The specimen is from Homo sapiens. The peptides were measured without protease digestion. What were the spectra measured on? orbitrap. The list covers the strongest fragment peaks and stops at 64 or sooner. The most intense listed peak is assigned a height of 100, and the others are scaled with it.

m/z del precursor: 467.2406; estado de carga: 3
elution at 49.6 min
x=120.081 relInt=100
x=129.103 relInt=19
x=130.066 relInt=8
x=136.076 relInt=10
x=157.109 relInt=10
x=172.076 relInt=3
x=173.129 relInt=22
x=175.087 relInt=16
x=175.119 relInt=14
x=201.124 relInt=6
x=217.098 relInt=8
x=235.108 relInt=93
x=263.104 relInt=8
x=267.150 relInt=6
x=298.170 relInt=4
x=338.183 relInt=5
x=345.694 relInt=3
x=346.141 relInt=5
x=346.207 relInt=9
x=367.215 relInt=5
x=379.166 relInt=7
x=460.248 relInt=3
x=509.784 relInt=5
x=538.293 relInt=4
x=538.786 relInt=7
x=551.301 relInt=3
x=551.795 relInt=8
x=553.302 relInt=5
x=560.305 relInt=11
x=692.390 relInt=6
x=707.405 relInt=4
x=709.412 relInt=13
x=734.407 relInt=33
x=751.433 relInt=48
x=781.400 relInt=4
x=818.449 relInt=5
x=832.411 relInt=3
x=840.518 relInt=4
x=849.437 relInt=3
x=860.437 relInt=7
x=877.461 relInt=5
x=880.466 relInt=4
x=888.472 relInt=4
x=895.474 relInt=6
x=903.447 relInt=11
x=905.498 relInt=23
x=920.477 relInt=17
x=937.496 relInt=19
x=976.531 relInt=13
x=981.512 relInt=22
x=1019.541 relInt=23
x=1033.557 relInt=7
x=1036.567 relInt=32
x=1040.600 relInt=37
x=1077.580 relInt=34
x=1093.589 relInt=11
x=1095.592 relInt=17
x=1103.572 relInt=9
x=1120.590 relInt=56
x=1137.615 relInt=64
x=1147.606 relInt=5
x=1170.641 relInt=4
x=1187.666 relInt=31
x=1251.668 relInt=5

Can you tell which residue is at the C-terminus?
Arginine (R).

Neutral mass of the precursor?
Taking the proton mass 1.00728 off the m/z and then multiplying by 3 gives 1398.700 Da.

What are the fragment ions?
y_1 +R	175.119
y_2 +Y	338.183
y_5 +TRR	751.433
y_7 +AD	937.496
y_8 +V	1036.567
y_9 +T	1137.615
b_2 +DF	263.104
y_1-18	157.109
y_5-17	734.407
y_5-18^2+	367.215
y_6-17	849.437
y_7-17	920.477
y_7-18^2+	460.248
y_8-17	1019.541
y_8-18^2+	509.784
y_9-17	1120.590
y_9-18^2+	560.305
b_3-18	346.141
a_2	235.108
int(TV-28)	173.129
int(TV)	201.124
Imm-F	120.081
Imm-Y	136.076

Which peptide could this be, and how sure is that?
  DFTVADTRRYR (0.99)

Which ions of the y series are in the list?
y1, y2, y5, y7, y8 and y9.

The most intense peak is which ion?
m/z 120.081 represents Imm-F, namely the immonium ion of phenylalanine.

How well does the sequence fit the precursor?
theoretical_mz=467.2407; error=-0.3 ppm.